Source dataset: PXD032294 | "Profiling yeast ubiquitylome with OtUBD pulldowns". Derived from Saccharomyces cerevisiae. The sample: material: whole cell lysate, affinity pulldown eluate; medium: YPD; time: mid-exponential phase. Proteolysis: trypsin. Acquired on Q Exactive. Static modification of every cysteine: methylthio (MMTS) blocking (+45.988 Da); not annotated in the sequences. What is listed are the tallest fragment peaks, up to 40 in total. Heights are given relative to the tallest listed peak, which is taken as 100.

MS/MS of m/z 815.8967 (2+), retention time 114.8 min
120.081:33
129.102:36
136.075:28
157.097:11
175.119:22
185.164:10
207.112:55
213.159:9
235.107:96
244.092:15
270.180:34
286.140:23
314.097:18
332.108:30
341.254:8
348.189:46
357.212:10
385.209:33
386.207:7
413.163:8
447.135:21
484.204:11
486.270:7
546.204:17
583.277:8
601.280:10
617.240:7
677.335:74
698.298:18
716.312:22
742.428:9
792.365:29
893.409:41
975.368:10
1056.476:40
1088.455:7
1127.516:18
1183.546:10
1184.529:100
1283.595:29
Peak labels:
m/z 1184.53: y10
m/z 235.11: b2
m/z 677.34: y5
m/z 207.11: a2
m/z 348.19: b3
m/z 893.41: y7
m/z 1056.48: y8
m/z 129.10: internal VG-CO
m/z 270.18: internal IVG
m/z 120.08: immonium F
m/z 792.37: y6
m/z 1283.60: y11
m/z 136.08: immonium Y
m/z 175.12: y1
m/z 1127.52: y9
m/z 157.10: internal VG
m/z 185.16: internal IV-CO
m/z 213.16: internal IV
m/z 486.27: b5-H2O
Suggested sequence: SFIVGAYTN(+0.98)STWQR
Conf.: 99%
Modifications: deamidation on N9
Formula: C74H107N19O23
Calculated monoisotopic mass: 1629.7787 Da
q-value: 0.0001
Order not shown by the fragments: S1-F2, S10-Q13